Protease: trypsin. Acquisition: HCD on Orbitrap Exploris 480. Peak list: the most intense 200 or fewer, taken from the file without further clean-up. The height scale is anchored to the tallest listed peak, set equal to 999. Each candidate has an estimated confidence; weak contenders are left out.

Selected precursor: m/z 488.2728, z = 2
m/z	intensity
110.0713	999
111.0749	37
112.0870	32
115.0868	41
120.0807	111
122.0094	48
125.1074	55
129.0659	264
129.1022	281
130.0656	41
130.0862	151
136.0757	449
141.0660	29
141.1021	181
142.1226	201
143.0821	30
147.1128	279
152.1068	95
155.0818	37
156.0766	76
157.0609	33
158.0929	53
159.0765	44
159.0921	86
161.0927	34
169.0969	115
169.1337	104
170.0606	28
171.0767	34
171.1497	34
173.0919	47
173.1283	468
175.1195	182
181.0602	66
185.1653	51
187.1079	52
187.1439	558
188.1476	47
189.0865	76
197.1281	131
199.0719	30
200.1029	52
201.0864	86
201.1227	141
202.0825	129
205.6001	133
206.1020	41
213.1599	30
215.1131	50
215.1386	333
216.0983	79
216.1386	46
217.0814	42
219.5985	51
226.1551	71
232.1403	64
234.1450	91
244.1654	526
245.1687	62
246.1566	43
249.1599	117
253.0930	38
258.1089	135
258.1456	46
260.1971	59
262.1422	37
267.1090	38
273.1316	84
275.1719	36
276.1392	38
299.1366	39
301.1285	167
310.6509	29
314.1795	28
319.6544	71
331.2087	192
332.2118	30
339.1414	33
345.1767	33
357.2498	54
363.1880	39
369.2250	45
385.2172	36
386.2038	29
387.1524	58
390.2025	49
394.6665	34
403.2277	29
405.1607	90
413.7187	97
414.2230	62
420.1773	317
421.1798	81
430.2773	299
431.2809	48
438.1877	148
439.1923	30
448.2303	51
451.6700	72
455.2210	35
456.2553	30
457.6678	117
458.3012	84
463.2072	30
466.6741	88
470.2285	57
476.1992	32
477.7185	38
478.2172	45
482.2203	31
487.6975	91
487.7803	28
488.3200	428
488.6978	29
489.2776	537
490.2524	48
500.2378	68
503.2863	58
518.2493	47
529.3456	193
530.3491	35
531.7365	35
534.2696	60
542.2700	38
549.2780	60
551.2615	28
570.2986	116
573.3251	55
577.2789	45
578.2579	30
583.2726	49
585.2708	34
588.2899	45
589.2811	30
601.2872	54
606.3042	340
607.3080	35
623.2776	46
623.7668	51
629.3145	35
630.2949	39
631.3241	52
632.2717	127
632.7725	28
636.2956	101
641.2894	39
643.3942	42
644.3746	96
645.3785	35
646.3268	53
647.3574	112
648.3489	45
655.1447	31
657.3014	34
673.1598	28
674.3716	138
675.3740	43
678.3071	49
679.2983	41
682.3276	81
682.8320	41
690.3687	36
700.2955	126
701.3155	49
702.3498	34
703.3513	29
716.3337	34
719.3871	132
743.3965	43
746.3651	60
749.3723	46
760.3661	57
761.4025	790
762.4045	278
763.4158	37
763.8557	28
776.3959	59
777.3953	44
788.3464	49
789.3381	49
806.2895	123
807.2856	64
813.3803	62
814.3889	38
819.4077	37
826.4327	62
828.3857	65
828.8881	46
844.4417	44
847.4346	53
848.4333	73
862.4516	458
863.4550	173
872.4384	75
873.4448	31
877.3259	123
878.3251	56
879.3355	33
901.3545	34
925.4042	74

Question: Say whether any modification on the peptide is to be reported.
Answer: No modifications to list.

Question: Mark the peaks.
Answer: y1 +K (147.1128), y2 +P (244.1654), y3 +L (357.2498), y4 +T (458.3012), y5 +D (573.3251), y6 +T (674.3716), y7 +S (761.4025), y8 +T (862.4516), b2 +LT (215.1386), b5 +STD (518.2493), y1-H2O (129.1022), y1-NH3 (130.0862), y2-H2O (226.1551), y7-H2O (743.3965), y8-H2O (844.4417), b2-H2O (197.1281), b5-H2O (500.2378), b6-H2O (601.2872), a2 (187.1439), a5 (490.2524), TSTD internal (405.1607), a2 M+1 (188.1476), y2 M+1 (245.1687), y6 M+1 (675.3740), y7 M+1 (762.4045), y8 M+1 (863.4550)

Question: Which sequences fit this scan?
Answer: {"LTSTDTLPK": "99%"}

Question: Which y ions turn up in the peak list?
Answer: y1, y2, y3, y4, y5, y6, y7 and y8.

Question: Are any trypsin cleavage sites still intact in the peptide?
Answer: None.

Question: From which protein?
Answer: Protein 4.1 (Epb41, A6ISR5), residues 508 to 516.

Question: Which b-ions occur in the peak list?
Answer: b2 and b5.